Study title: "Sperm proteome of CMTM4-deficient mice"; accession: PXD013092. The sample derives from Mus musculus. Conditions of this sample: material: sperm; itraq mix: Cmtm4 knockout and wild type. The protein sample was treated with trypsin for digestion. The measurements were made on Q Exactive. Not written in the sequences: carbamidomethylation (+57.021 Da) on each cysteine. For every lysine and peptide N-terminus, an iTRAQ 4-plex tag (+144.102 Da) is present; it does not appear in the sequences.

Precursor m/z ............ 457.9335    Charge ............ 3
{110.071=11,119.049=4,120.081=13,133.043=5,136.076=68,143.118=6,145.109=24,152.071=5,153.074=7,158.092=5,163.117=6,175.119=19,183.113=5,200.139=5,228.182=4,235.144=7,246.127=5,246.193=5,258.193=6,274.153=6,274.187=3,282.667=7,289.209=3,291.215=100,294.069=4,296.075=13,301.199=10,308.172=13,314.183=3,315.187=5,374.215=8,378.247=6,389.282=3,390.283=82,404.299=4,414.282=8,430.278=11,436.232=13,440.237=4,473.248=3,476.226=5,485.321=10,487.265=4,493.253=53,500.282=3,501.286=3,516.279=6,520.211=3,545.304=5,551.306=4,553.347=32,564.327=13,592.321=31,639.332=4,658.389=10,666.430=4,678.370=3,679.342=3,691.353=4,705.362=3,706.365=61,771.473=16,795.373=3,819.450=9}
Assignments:
291.215 y1 +K
390.283 y2 +V
553.347 y3 +Y
666.430 y4 +L
308.172 b1 +Y
436.232 b2 +Q
493.253 b3 +G
592.321 b4 +V
706.365 b5 +N
819.450 b6 +L
274.187 y1-NH3
476.226 b3-NH3
564.327 a4
678.370 a5
136.076 imm(Y)
145.109 whole tag
Best hit: YQGVNLYVK
Match probability: 99%
Chemical formula: C59[13C]6H102N14[15N]2O16; Monoisotopic mass: 1370.7802 Da; Precursor error: -1.1 ppm; Explained intensity: 63%; Cleavages seen: 8 of 8; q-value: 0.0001; Observed mass: 1370.779 Da; Order not fixed by the main ion series: none